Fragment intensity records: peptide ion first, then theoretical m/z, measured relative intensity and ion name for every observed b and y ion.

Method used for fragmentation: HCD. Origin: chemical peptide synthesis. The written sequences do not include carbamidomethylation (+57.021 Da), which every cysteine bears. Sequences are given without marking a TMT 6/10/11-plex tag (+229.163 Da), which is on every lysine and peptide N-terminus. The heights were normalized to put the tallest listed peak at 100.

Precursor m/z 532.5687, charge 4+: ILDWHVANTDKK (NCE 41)
(343.2543, 14) <b1>
(367.2704, 27) <y2²⁺>
(376.2757, 8) <y1>
(424.7839, 3) <y3²⁺>
(447.7554, 10) <b5²⁺>
(456.3383, 9) <b2>
(457.6100, 3) <y8³⁺>
(475.3078, 7) <y4²⁺>
(497.2896, 1) <b6²⁺>
(532.3292, 19) <y5²⁺>
(567.8478, 65) <y6²⁺>
(571.3653, 100) <b3>
(617.3820, 36) <y7²⁺>
(685.9114, 3) <y8²⁺>
(733.5336, 1) <y2>
(757.4446, 22) <b4>
(876.4958, 1) <b11²⁺>
(894.5035, 2) <b5>